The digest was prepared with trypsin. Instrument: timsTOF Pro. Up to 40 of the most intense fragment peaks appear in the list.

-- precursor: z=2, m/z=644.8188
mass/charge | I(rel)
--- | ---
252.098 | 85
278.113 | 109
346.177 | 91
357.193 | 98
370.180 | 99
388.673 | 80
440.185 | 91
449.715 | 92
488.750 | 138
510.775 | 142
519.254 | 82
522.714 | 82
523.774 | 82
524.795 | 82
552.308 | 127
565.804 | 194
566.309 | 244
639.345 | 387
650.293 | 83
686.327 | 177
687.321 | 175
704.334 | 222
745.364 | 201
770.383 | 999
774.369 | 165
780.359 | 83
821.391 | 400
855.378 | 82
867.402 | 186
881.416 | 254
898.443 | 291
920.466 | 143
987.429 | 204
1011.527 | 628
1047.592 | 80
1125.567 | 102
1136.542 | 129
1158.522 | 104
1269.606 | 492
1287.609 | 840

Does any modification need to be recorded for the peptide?
No modifications to list.

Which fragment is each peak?
y4 (552.308); y5 (639.345); y6 (770.383); y7 (898.443); y8 (1011.527); y9 (1125.567); b2 (278.113); b4 (519.254); b5 (650.293); y7-NH3 (881.416)

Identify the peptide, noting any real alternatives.
YNLQMSYNKK
Reliability: 0.99

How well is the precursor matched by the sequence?
The theoretical m/z is 644.8214, which gives an error of -4.0 ppm.

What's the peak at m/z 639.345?
It is y5 at m/z 639.345: the last 5 residues (SYNKK), charge 1+.

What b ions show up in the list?
b2, b4 and b5.

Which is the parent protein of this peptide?
Serpin peptidase inhibitor, clade G (C1 inhibitor), member 1 (A0A8C1RXI9, Cyprinus carpio), residues 437 to 446; the same sequence is also encoded elsewhere (other genes: 2).